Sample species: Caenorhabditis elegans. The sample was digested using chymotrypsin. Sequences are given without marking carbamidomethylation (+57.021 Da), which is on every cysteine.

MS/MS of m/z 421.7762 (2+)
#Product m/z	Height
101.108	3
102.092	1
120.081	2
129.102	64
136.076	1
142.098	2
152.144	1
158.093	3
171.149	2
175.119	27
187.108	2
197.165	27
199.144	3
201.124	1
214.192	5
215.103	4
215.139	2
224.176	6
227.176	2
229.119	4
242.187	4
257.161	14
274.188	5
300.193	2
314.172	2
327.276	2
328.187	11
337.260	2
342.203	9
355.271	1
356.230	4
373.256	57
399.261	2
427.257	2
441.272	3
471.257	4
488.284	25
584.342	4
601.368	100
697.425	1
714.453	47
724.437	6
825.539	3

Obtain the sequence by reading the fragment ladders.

The precursor at m/z 421.7762 with charge 2+ has a neutral mass of 841.538 Da.

y ions read from the C-terminal end; the starting point is water plus a proton (19.018):
y1 175.119: +156.101 = R
y2 274.188: +99.069 = V
y3 373.256: +99.068 = V
y4 488.284: +115.028 = D
y5 601.368: +113.084 = L/I
y6 714.453: +113.085 = L/I
The gap from the last y ion to the whole peptide (MH+) is 128.09, which corresponds to K

b ions: N-terminus first, starting mass one proton (1.007):
b2 242.187: +241.180 = possibly K + L/I (order not shown)
b3 355.271: +113.084 = L/I

The peptide that matches is KILDVVR, with a calculated mass of 841.539 Da. Note that the steps do not separate L from I.

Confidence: 99%
Labelled peaks: 175.119 is y1 | 274.188 is y2 | 373.256 is y3 | 488.284 is y4 | 601.368 is y5 | 714.453 is y6 | 242.187 is b2 | 355.271 is b3 | 158.093 is y1-NH3 | 257.161 is y2-NH3 | 356.230 is y3-NH3 | 471.257 is y4-NH3 | 584.342 is y5-NH3 | 697.425 is y6-NH3 | 224.176 is b2-H2O | 337.260 is b3-H2O | 101.108 is a1 | 214.192 is a2 | 327.276 is a3 | 171.149 is internal VV-CO | 187.108 is internal DV-CO | 199.144 is internal VV | 201.124 is internal LD-CO | 215.103 is internal DV | 227.176 is internal IL | 229.119 is internal LD | 314.172 is internal DVV | 328.187 is internal LDV | 342.203 is internal ILD | 427.257 is internal LDVV | 441.272 is internal ILDV